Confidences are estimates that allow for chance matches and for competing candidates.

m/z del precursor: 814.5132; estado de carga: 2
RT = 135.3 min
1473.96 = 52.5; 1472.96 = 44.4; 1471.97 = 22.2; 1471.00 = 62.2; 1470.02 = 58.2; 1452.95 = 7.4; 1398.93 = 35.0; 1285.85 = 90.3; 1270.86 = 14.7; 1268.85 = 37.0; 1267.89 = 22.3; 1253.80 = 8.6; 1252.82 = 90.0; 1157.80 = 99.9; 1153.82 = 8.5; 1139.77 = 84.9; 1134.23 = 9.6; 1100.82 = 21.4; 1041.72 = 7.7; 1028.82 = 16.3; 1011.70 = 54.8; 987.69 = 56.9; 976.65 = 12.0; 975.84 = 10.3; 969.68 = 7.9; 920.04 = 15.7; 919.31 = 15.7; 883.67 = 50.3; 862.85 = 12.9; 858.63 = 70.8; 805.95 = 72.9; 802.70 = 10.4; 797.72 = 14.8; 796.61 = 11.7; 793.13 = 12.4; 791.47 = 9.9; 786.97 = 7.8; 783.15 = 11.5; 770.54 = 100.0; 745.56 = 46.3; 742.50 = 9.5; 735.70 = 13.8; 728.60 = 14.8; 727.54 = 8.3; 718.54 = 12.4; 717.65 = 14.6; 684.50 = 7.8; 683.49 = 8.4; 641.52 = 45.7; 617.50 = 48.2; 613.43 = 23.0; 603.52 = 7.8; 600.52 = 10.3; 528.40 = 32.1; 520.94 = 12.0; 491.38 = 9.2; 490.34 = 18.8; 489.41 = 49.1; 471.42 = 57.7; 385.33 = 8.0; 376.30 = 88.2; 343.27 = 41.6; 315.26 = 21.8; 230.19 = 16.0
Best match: (tmt)-IQGLELQQIK(tmt)
Confidence: 99%
Modifications: a TMT 6/10/11-plex tag on the N-terminus and a TMT 6/10/11-plex tag on K10
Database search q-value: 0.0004
Measured neutral mass: 1627.012 Da
Peak identities:
- 315.26: a1
- 343.27: b1
- 376.30: y1
- 471.42: b2
- 489.41: y2
- 490.34: y2 isotope
- 528.40: b3
- 600.52: y3-NH3
- 613.43: a4
- 617.50: y3
- 641.52: b4
- 727.54: y4-H2O
- 728.60: y4-NH3
- 742.50: a5
- 745.56: y4
- 770.54: b5
- 805.95: precursor-H2O++
- 858.63: y5
- 883.67: b6
- 969.68: y6-H2O
- 987.69: y6
- 1011.70: b7
- 1100.82: y7
- 1139.77: b8
- 1157.80: y8
- 1252.82: b9
- 1253.80: b9 isotope
- 1267.89: y9-H2O
- 1285.85: y9

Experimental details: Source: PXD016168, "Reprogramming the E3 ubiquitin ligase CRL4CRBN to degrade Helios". This sample is of Homo sapiens origin. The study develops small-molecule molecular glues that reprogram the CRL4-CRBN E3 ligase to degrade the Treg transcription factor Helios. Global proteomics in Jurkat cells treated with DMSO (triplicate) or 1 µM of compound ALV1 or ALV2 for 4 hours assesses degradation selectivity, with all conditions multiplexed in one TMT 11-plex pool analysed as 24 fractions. Conditions of this sample: run type: fraction series; strain: Jurkat; material: cells; health: T-cell acute lymphoblastic leukemia cell line; time: 4 hours; tmt channels: vehicle (DMSO) x3, ALV1 1 µM, ALV2 1 µM; fraction: 16. Peptides were generated by digestion with trypsin. Acquisition details: instrument Orbitrap Fusion Lumos, fragmentation CID. Fragment tolerance: 0.5 m/z.